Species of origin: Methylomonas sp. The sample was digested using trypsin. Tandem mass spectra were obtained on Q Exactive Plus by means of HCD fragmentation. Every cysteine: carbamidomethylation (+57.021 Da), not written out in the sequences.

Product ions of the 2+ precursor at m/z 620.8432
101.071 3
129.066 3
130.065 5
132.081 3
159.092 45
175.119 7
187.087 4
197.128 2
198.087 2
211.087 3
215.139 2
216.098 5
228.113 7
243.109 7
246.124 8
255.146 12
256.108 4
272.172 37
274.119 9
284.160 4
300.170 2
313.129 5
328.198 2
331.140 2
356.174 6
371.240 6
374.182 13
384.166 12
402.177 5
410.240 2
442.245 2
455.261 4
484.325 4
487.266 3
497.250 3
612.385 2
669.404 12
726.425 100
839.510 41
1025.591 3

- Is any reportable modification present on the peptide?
  The answer is no.

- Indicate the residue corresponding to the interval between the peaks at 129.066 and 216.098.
  Here the gap is 87.032, a match for serine (S) with its residue mass of 87.032.

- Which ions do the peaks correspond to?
  175.12 (y1+) | 272.17 (y2+) | 371.24 (y3+) | 484.33 (y4+) | 612.39 (y5+) | 669.40 (y6+) | 726.43 (y7+) | 839.51 (y8+) | 1025.59 (y9+) | 129.07 (b2+) | 216.10 (b3+) | 402.18 (b4+) | 255.15 (y2-NH3+) | 198.09 (b3-H2O+) | 384.17 (b4-H2O+) | 497.25 (b5-H2O+) | 101.07 (a2+) | 374.18 (a4+) | 197.13 (int(VP)) | 243.11 (int(GGQ)) | 246.12 (int(SW-CO)) | 256.11 (int(SW-H2O)) | 274.12 (int(SW)) | 300.17 (int(WI)) | 313.13 (int(GSW-H2O)) | 331.14 (int(GSW)) | 159.09 (imm. W)

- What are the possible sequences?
  #1 AGSWIGGQLVPR (prob. 0.99)